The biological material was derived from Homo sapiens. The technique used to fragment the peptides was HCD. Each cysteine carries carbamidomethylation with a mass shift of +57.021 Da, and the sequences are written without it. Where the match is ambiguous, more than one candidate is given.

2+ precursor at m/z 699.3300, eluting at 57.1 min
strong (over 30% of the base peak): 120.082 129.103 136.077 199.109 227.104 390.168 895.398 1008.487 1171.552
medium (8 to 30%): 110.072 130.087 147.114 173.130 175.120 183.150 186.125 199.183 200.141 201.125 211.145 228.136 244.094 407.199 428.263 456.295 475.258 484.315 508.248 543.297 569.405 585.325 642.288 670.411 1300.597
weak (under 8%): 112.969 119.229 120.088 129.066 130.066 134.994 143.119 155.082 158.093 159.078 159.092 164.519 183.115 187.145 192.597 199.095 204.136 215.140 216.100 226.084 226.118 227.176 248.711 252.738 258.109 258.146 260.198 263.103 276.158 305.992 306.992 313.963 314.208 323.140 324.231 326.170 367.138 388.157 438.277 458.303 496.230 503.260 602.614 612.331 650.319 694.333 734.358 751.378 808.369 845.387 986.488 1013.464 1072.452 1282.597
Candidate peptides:
1. PEYLSNWTMEK	99%
Calculated monoisotopic mass: 1396.6333 Da; Share of listed intensity explained: 56%; Cleavages seen: 10 of 10
Peak labels:
- 147.114: y(1)
- 276.158: y(2)
- 407.199: y(3)
- 508.248: y(4)
- 694.333: y(5)
- 808.369: y(6)
- 895.398: y(7)
- 1008.487: y(8)
- 1171.552: y(9)
- 1300.597: y(10)
- 227.104: b(2)
- 390.168: b(3)
- 129.103: y(1)-18
- 130.087: y(1)-17
- 258.146: y(2)-18
- 496.230: y(8)-17^2
- 1282.597: y(10)-18
- 642.288: y(10)-17^2
- 199.109: a(2)
- 173.130: int LS-28
- 183.115: int LS-18
- 201.125: int LS
- 136.077: imm Y
- 159.092: imm W